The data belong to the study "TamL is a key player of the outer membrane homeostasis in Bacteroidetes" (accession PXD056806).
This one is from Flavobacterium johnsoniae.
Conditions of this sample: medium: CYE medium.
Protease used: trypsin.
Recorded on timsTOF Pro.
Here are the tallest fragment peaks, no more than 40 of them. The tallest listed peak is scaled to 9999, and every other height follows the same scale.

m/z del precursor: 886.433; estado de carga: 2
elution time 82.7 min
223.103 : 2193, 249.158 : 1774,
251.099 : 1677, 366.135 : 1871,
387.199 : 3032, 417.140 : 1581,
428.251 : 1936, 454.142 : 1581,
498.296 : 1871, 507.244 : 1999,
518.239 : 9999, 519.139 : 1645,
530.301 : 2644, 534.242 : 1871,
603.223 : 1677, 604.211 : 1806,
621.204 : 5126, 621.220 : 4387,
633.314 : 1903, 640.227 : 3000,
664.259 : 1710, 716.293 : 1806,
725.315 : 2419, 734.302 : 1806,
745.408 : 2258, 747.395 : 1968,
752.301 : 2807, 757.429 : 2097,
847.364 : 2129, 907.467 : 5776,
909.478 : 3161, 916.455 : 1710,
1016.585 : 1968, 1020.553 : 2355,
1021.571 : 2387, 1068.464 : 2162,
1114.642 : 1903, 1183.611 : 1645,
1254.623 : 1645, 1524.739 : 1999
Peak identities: 251.10 (b2), 366.14 (b3), 387.20 (y3), 518.24 (y4), 621.22 (b6-H2O), 734.30 (b7-H2O), 752.30 (b7), 907.47 (y7), 1020.55 (y8), 1254.62 (b11)
Proposed peptide: SYDASDLIYLIMPDR
Posterior probability: 90%
Alternative assignments: n/a
PTMs: none
Formula: C79H122N18O26S
Share of listed intensity explained: 36%
Bonds covered: 6 of 14
Source protein: Glycosidase (SAMN05444388_101546, A0A1M5GSC5)
Protein's organism: Flavobacterium johnsoniae
Neutral mass: 1770.851 Da